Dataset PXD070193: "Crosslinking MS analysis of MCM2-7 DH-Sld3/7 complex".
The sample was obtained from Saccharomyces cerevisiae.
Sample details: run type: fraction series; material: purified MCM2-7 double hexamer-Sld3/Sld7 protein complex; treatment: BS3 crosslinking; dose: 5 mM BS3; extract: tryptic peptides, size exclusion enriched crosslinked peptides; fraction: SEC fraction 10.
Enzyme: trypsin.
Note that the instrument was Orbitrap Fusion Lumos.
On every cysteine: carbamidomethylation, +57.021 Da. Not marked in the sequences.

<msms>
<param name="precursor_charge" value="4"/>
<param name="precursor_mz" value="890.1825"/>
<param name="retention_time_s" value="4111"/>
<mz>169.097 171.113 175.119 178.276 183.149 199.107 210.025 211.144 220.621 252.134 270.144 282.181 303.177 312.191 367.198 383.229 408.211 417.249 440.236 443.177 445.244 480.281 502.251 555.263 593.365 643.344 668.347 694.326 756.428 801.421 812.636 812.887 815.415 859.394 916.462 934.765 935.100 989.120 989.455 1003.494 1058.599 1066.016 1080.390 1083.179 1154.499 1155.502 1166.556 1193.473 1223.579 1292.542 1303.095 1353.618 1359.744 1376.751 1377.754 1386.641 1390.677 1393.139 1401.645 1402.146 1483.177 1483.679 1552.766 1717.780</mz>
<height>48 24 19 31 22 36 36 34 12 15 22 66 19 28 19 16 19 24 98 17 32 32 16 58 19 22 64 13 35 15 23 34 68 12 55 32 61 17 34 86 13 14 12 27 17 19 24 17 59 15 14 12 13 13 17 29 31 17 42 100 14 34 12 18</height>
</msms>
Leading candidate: IPTPAIYPTEDTEGNKLTTEYGYSTFIDHQR [0.99]
Formula: C159H237N39O54
Calculated monoisotopic mass: 3556.6998 Da
Mass error: +0.3 ppm
Protein: DNA replication licensing factor MCM3 (MCM3, P24279)
Order not shown by the fragments: I1-P2, P4-A5, P8-L17, T18-E20
Peaks accounted for: 169.097 int PA, 171.113 int PT-CO, 175.119 y_1, 183.149 a_2, 199.107 int PT, 211.144 b_2, 220.621 y_3++, 252.134 int TPA-H2O, 270.144 int TPA, 282.181 int PAI, 303.177 y_2, 312.191 b_3, 367.198 int PTPA, 383.229 int TPAI, 408.211 y_6++, 440.236 y_3, 443.177 int PTED, 445.244 int PAIY, 480.281 b_5, 502.251 y_8++, 555.263 y_4, 593.365 b_6, 643.344 int PTPAIY, 668.347 y_5, 756.428 b_7, 815.415 y_6, 859.394 y_14++, 916.462 y_7, 934.765 y_24+++, 935.100 y_24+++ isotope, 989.120 y_25+++, 989.455 y_25+++ isotope, 1003.494 y_8, 1166.556 y_9, 1223.579 y_10, 1386.641 y_11, 1393.139 y_24-NH3++, 1401.645 y_24++, 1402.146 y_24++ isotope, 1483.177 y_25++, 1483.679 y_25++ isotope, 1717.780 y_14